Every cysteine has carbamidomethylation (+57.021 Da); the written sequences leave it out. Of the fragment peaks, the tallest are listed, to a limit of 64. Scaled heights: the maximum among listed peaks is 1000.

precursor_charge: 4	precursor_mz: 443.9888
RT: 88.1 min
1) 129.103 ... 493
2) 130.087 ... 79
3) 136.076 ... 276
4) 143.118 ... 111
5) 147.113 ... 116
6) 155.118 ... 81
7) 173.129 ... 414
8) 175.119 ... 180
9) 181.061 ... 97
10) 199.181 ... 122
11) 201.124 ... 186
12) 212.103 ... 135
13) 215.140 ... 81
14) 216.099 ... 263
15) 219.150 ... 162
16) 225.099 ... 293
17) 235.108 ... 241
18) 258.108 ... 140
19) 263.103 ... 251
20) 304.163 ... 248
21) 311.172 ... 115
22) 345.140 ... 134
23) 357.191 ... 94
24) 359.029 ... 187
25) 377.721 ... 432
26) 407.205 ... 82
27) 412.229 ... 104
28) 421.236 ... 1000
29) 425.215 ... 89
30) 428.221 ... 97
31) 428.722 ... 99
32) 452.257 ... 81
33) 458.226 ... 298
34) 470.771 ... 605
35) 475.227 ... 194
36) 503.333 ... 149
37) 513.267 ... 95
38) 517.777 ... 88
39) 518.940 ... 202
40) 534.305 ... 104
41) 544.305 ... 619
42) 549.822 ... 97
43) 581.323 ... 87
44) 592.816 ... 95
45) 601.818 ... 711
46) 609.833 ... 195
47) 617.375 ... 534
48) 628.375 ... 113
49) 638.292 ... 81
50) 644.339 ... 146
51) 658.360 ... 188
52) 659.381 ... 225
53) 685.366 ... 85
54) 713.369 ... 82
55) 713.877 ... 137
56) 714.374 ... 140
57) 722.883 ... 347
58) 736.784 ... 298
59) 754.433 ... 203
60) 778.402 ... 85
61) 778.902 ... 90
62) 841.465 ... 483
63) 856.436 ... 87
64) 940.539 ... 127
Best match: LSQELDFVSHNVRTK, near certain
Modified residues: none | Elemental formula: C77H125N23O25 | Calculated monoisotopic mass: 1771.9217 Da | Error: +2.5 ppm | Matched intensity: 67% | Cleavages seen: 11 of 14 | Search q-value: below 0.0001 | Species: Mus musculus
Peak labels: 147.113 (y1), 503.333 (y4), 617.375 (y5), 754.433 (y6), 377.721 (y6 2+), 841.465 (y7), 421.236 (y7 2+), 940.539 (y8), 470.771 (y8 2+), 544.305 (y9 2+), 601.818 (y10 2+), 658.360 (y11 2+), 722.883 (y12 2+), 201.124 (b2), 458.226 (b4), 129.103 (y1-H2O), 130.087 (y1-NH3), 412.229 (y7-H2O 2+), 592.816 (y10-H2O 2+), 713.877 (y12-H2O 2+), 714.374 (y12-NH3 2+), 778.402 (y13-NH3 2+), 311.172 (b3-H2O), 173.129 (a2), 216.099 (internal SQ), 225.099 (internal SH), 235.108 (internal DF-CO), 258.108 (internal QE), 263.103 (internal DF), 345.140 (internal SQE), 778.902 (y13-NH3 2+ M+1)

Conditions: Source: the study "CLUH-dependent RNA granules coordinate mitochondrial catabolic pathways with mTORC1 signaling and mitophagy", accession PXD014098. organism=Mus musculus. Sample conditions: material: primary hepatocytes; genotype: liver-specific Cluh knockout. The digesting enzyme was trypsin. Mass spectrometer: Q Exactive. Fragmentation method: HCD.